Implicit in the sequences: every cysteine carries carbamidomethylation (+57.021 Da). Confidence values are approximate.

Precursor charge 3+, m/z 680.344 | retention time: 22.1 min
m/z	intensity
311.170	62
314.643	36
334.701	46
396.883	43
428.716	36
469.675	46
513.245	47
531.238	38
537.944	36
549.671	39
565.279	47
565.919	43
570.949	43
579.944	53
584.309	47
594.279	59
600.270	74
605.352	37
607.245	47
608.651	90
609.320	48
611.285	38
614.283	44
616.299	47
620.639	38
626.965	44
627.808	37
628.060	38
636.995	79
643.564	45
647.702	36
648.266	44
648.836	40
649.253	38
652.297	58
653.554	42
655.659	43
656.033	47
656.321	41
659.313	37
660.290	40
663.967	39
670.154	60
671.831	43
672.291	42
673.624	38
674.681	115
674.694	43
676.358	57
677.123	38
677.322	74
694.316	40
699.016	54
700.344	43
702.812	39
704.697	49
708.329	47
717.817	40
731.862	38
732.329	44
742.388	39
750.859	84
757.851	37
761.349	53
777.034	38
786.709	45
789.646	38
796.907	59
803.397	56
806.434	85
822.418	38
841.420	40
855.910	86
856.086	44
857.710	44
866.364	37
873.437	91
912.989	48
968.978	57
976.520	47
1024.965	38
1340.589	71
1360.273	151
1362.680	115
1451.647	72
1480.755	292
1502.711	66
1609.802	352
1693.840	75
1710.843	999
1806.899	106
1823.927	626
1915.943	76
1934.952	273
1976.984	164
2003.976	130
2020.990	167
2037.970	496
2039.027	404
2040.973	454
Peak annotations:
mz,ion
873.437,y7
1480.755,y13
1609.802,y14 +E
1710.843,y15 +T
855.910,y15++
570.949,y15+++
1823.927,y16 +I
608.651,y16+++
616.299,b6
428.716,y7-NH3++
731.862,y13-H2O++
1693.840,y15-NH3
1806.899,y16-NH3
311.170,b3-H2O
674.681,p-NH3+++
2039.027,p
Likeliest peptide: NTITEGIGDHKQENNQIK
Confidence: highly likely
Modified residues: none
Intensity explained: 38%
Bond coverage: 6 of 17
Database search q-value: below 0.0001
Protein: Uncharacterized protein (D1632_11510, A0A3M7L698)
Residues: 121-138
Protein's organism: Chryseobacterium nematophagum
Stretches of unproven order: N1-T2, I7-K11, Q12-K18

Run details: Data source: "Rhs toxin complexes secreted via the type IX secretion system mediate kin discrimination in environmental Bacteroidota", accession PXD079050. organism=Chryseobacterium nematophagum. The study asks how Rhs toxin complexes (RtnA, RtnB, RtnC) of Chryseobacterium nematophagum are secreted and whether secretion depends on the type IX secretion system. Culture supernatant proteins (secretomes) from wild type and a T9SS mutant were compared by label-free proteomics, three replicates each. Sample details: material: culture supernatant (secreted proteins); time: overnight culture; extract: TCA precipitation. Proteins were subjected to digestion with trypsin. MS/MS acquired on timsTOF HT.